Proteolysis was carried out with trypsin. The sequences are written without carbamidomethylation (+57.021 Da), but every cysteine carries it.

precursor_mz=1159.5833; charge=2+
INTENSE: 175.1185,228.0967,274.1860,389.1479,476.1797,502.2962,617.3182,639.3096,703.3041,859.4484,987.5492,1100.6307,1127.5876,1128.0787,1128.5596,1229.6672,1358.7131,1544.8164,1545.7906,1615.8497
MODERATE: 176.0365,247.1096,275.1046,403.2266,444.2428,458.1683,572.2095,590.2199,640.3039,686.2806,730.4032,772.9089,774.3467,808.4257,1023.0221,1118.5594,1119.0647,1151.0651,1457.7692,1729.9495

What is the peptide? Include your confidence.
[+27.9949]-M[+15.9949]VNSNLASVEELKEIDVEVR [90%]

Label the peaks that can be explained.
175.1185 is y1 | 176.0365 is b1 | 247.1096 is a2 | 274.1860 is y2 | 275.1046 is b2 | 389.1479 is b3 | 403.2266 is y3 | 458.1683 is b4-18 | 476.1797 is b4 | 502.2962 is y4 | 572.2095 is b5-18 | 590.2199 is b5 | 617.3182 is y5 | 639.3096 is b6-64 | 640.3039 is b6-64 M+1 | 686.2806 is b6-17 | 703.3041 is b6 | 730.4032 is y6 | 772.9089 is y13^2+ | 774.3467 is b7 | 808.4257 is y14^2+ | 859.4484 is y7 | 987.5492 is y8 | 1100.6307 is y9 | 1127.5876 is parent-64^2+ | 1128.0787 is parent-64^2+ M+1 | 1151.0651 is parent-17^2+ | 1229.6672 is y10 | 1358.7131 is y11 | 1457.7692 is y12 | 1544.8164 is y13 | 1615.8497 is y14

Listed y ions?
y1, y2, y3, y4, y5, y6, y7, y8, y9, y10, y11, y12, y13 and y14.

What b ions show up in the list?
b1, b2, b3, b4, b5, b6 and b7.